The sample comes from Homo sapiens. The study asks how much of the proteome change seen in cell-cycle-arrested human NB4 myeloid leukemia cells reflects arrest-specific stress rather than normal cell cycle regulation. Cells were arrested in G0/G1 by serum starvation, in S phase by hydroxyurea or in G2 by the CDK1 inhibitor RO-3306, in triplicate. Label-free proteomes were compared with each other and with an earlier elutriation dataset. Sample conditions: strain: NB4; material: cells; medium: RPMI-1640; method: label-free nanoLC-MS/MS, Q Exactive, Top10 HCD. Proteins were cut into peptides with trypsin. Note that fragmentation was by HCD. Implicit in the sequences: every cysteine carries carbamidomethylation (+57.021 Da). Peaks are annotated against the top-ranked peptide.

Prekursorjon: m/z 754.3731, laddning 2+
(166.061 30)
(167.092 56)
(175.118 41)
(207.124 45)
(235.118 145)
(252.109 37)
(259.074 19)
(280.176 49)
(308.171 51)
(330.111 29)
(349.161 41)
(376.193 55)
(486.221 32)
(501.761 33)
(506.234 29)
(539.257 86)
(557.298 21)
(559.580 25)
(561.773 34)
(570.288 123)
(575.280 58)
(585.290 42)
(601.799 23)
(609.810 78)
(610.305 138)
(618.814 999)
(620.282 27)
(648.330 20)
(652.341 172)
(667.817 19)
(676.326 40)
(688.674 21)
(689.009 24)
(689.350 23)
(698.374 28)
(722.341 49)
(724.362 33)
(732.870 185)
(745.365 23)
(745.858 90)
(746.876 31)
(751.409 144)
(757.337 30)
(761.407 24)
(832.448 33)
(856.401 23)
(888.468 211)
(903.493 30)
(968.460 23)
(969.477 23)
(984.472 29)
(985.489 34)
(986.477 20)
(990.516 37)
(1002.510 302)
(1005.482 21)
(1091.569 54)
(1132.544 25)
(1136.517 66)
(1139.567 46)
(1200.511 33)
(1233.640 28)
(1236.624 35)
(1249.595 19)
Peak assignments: 175.118 y1+; 376.193 y3+; 539.257 y4+; 652.341 y5+; 751.409 y6+; 888.468 y7+; 1002.510 y8+; 501.761 y8++; 1139.567 y9+; 570.288 y9++; 1236.624 y10+; 618.814 y10++; 676.326 y11++; 506.234 b4+; 620.282 b5+; 757.337 b6+; 856.401 b7+; 1132.544 b9+; 985.489 y8-NH3+; 561.773 y9-NH3++; 609.810 y10-H2O++; 667.817 y11-NH3++; 745.365 parent-H2O++; 745.858 parent-NH3++; 207.124 int. PH-CO; 235.118 int. PH; 252.109 int. HN; 349.161 int. PHN; 486.221 int. PHNH; 585.290 int. PHNHV; 698.374 int. PHNHVL
Candidate: [Carbamyl]-LDPHNHVLYSNR
Probability: 99%
Lower-ranked matches: none
Modified residues: carbamylation on the N-terminus
Chemical formula: C65H98N22O20
Calculated mass: 1506.7328 Da
Mass error: -0.7 ppm
Intensity explained: 70%
Bond coverage: 10 of 11
From protein: Stress-induced-phosphoprotein 1 (STIP1, P31948)
Position in protein: 33-44
Neutral mass: 1506.732 Da
Stretches of unproven order: S10-N11